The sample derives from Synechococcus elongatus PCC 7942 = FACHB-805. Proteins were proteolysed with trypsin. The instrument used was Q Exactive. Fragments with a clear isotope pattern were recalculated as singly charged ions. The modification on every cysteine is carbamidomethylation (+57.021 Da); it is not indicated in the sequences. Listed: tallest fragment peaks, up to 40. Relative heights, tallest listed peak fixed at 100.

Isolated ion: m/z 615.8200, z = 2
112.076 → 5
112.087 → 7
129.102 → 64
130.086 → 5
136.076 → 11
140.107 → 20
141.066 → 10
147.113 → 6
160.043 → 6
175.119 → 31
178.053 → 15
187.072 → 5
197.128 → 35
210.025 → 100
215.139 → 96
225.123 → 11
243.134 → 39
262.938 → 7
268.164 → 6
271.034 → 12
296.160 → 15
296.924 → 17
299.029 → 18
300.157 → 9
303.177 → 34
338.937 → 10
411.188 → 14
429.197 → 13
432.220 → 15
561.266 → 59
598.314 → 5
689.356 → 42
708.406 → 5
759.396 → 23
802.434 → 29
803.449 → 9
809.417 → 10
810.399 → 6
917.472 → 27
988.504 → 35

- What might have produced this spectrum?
    ELADLKEEQR, probability 0.99

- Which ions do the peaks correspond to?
  m/z 112.087: Imm-R-NH3
m/z 175.119: y1
m/z 187.072: internal-AD
m/z 215.139: a2
m/z 225.123: b2-H2O
m/z 243.134: b2
m/z 296.160: b3-H2O
m/z 300.157: internal-LAD
m/z 303.177: y2
m/z 411.188: b4-H2O
m/z 429.197: b4
m/z 432.220: y3
m/z 561.266: y4
m/z 689.356: y5
m/z 802.434: y6
m/z 917.472: y7
m/z 988.504: y8

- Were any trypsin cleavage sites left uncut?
  The missed-cleavage count is 1, with no cut after K6.